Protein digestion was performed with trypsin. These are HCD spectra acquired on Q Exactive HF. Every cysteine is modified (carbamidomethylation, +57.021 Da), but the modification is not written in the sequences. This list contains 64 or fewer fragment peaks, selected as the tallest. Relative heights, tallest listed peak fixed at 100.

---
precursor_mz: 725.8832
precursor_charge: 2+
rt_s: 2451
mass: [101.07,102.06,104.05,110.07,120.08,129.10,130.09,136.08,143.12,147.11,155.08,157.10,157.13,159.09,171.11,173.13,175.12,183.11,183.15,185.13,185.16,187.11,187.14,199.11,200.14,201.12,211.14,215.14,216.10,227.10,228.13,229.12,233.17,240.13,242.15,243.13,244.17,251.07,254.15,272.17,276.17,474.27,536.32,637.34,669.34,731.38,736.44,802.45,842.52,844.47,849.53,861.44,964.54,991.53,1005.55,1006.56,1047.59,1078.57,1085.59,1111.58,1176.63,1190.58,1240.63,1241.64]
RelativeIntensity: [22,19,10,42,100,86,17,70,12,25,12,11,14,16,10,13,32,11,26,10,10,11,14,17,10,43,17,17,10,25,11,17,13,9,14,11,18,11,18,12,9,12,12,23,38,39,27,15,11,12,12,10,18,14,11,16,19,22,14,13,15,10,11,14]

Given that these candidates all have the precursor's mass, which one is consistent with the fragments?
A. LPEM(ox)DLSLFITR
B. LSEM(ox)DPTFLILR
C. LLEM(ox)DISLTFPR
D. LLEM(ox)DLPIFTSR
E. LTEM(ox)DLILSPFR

A
The counts of b and y ions that match are 10 for A, 3 for B, 3 for C, 2 for D and 3 for E.

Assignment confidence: 0.99
Interpreted peaks:
102.06,immonium E
104.05,immonium M
120.08,immonium F
175.12,y1
183.15,a2
211.14,b2
276.17,y2
474.27,y8-NH3^2
536.32,y4
637.34,y11-CH4SO^2
669.34,y11^2
736.44,y6
849.53,y7
964.54,y8
1047.59,y9-CH4SO
1111.58,y9
1176.63,y10-CH4SO
1240.63,y10
1241.64,y10 iso1